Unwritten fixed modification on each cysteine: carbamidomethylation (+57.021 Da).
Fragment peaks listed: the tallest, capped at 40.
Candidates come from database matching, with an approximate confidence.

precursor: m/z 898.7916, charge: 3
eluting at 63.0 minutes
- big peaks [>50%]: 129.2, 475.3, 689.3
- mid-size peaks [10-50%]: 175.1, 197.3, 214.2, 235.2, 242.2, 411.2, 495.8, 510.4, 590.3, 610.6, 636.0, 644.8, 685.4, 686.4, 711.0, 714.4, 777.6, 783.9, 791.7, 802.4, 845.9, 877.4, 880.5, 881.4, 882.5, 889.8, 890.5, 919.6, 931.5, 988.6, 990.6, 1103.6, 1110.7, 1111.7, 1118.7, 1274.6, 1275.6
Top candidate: KLPPDTPVAAQTSIGDN(+0.98)GEIVDSNVR (0.95)
Mods: deamidation on N17 | Monoisotopic mass: 2693.3508 Da | Precursor mass error: +0.8 ppm | Matched intensity: 45% | Order not fixed by the main ion series: K1-L2, P3-A9, S13-I14, G15-D16, S23-V25
Peak identities: y1+ (175.1), a2+ (214.2), b2+ (242.2), y4+ (475.3), b10++ (495.8), y5+ (590.3), b12++ (610.6), y6+ (689.3), y7+ (802.4), b9+ (919.6), y8+ (931.5), y9+ (988.6), b10+ (990.6), y10+ (1103.6), b22++ (1110.7), b11+ (1118.7), y12+ (1275.6)

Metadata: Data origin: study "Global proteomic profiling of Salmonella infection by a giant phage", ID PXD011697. The sample: organism: Salmonella enterica serovar Typhimurium; material: cells; medium: M9CA medium with glucose. The enzyme used for digestion was trypsin. Which instrument? Orbitrap Fusion Lumos. Fragment m/z values are accurate only to about 0.5.